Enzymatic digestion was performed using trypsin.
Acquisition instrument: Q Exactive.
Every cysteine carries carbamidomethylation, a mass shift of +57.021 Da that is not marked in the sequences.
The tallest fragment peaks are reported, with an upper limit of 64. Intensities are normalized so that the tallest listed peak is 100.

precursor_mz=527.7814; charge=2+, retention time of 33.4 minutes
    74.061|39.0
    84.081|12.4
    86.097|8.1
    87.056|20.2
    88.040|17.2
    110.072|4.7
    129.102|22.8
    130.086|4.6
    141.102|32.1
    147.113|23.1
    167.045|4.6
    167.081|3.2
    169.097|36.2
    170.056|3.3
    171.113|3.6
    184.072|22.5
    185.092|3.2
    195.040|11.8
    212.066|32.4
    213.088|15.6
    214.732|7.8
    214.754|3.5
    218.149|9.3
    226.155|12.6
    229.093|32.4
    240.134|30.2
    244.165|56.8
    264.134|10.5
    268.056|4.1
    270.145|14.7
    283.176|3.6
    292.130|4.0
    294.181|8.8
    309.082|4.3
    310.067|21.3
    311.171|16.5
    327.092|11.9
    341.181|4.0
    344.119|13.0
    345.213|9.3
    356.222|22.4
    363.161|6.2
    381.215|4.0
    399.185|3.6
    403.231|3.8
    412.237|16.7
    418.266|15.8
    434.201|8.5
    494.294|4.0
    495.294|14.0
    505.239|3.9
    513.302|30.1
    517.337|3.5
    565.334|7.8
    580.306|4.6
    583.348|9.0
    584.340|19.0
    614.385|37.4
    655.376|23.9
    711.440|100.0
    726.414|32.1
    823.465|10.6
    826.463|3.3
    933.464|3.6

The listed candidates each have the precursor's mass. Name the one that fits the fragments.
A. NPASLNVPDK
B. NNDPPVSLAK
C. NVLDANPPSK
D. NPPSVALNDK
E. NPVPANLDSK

B, sequence NNDPPVSLAK. Series b and y, matched ions: 1 for A, 10 for B, 1 for C, 1 for D and 2 for E.

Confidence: 99%
Ion assignments:
84.081  K-NH3 immonium
86.097  L/I immonium
87.056  a1
88.040  D immonium
129.102  y1-H2O
130.086  y1-NH3
147.113  y1
212.066  b2-NH3
218.149  y2
229.093  b2
294.181  int PPV
327.092  b3-NH3
344.119  b3
356.222  y7++
381.215  int PPVS
418.266  y4
494.294  int PPVSL
517.337  y5
565.334  int PPVSLA
614.385  y6
711.440  y7
826.463  y8